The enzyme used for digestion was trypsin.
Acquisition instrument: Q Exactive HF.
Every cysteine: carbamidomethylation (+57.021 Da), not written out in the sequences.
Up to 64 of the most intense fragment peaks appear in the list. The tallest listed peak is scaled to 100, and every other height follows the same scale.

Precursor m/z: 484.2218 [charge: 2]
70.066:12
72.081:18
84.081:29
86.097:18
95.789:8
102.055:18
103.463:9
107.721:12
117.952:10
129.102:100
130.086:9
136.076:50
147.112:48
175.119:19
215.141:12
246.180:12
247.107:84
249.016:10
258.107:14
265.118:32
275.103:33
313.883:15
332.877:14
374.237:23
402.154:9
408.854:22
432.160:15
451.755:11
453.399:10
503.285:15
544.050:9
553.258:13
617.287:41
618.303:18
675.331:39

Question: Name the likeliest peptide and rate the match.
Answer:
#1 EYGDEGAVK (0.99)

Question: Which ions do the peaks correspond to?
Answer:
imm(V)	72.081
imm(K-NH3)	84.081
a1	102.055
y1-H2O	129.102
y1-NH3	130.086
imm(Y)	136.076
y1	147.112
y2	246.180
internal-EGA	258.107
a2	265.118
b2-H2O	275.103
y4	374.237
y5	503.285
y6	618.303
y7	675.331

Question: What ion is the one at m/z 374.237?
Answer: The peak at m/z 374.237 is y4: the last 4 residues (GAVK), charge 1+.